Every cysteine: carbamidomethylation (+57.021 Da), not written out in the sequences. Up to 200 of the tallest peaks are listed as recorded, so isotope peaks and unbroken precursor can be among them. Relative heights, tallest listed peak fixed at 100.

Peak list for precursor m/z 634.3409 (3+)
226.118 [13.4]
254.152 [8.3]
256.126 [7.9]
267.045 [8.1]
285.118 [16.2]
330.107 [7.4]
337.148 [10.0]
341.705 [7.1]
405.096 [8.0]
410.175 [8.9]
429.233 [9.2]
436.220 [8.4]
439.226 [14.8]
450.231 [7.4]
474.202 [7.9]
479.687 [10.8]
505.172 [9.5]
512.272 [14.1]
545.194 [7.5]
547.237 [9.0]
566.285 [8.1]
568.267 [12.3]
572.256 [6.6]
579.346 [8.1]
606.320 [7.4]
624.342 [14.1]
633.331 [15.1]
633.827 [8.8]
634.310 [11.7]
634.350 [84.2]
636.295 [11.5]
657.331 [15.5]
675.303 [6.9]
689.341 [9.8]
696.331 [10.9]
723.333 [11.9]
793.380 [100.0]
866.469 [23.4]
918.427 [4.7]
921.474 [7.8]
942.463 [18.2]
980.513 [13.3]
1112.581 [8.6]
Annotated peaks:
| m/z | ion |
|---|---|
| 439.23 | y3 |
| 568.27 | y4 |
| 696.33 | y5 |
| 793.38 | y6 |
| 921.47 | y7 |
| 624.34 | b6 |
| 866.47 | b8 |
| 980.51 | b9 |
Proposed peptide: RPADAILENKPQETYR (90%)
Molecular formula: C82H133N25O27; Precursor error: +10.8 ppm; Share of listed intensity explained: 32%; Cleavages seen: 7 of 15; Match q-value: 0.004; Observed mass: 1900.001 Da

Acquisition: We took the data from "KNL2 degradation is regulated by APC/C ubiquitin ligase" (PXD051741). Organism: Arabidopsis thaliana. Conditions of this sample: extract: IgG bead affinity purification, in-gel tryptic digest. Digestion protease: trypsin. The data come from maXis.